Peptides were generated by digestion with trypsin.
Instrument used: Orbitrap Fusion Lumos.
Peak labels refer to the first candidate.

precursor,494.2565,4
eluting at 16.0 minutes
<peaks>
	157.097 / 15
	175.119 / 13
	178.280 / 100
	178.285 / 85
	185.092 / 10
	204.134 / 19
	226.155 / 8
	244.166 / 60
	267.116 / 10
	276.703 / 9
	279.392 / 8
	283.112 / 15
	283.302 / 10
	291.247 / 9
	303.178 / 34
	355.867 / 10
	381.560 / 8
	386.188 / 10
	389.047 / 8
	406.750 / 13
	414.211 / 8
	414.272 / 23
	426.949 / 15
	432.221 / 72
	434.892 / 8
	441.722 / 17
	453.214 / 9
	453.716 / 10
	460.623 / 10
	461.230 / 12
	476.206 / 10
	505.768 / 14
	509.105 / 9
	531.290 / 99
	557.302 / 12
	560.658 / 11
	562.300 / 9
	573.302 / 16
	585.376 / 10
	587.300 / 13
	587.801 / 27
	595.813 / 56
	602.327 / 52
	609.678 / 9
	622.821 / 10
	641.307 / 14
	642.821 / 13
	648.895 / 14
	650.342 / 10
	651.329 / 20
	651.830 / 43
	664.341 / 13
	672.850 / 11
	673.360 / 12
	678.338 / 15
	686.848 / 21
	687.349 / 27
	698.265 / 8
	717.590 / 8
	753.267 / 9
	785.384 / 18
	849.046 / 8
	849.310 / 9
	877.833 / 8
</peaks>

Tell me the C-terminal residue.
It is arginine (R).

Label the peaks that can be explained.
175.119	y1
226.155	a3
303.178	y2
414.211	y3-H2O
432.221	y3
505.768	b9²⁺
531.290	y4
587.300	b10²⁺
602.327	y5
642.821	b11-NH3²⁺
651.329	b11²⁺
673.360	y6
678.338	b12-NH3²⁺
686.848	b12²⁺
687.349	b12²⁺ 13C

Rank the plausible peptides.
GPVRDKLDEYQAAVEQR
How sure: 0.99